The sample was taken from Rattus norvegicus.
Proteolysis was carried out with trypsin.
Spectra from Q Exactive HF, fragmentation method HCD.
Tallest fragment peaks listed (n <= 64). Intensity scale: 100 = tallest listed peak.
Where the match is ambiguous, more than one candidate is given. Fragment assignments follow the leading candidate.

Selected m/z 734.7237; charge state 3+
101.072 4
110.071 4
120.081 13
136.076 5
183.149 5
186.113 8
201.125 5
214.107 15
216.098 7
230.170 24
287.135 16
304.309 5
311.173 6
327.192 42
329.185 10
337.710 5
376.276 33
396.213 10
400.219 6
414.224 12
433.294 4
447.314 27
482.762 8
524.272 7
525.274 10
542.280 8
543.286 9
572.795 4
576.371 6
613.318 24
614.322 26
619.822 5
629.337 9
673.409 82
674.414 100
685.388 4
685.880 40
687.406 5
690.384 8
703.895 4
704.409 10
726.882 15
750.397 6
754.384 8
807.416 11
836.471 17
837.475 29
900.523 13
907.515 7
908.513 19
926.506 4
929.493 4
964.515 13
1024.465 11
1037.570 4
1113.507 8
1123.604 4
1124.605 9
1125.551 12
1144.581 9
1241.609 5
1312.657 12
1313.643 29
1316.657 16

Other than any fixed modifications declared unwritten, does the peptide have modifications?
Yes. On the peptide: a TMT 6/10/11-plex tag on the N-terminus, carbamidomethylation on C12, oxidation on M13 and a TMT 6/10/11-plex tag on K15.

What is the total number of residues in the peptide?
15 residues long.

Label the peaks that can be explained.
376.276 y1 +K(+229.16) | 447.314 y2 +A | 754.384 y4 +C(+57.02)M(+15.99) | 964.515 y6 +PI | 482.762 y6^2 | 726.882 y11^2 | 750.397 b4 | 807.416 b5 +G | 1125.551 b8 +FGN | 690.384 y4-64 | 900.523 y6-64 | 101.072 immonium Q | 120.081 immonium F | 136.076 immonium Y | 230.170 whole tag

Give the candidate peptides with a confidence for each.
#1 (+229.16)-YTQQGFGNLPIC(+57.02)M(+15.99)AK(+229.16) [0.99]

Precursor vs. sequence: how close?
Calculation gives m/z 734.7199, hence an error of +5.2 ppm.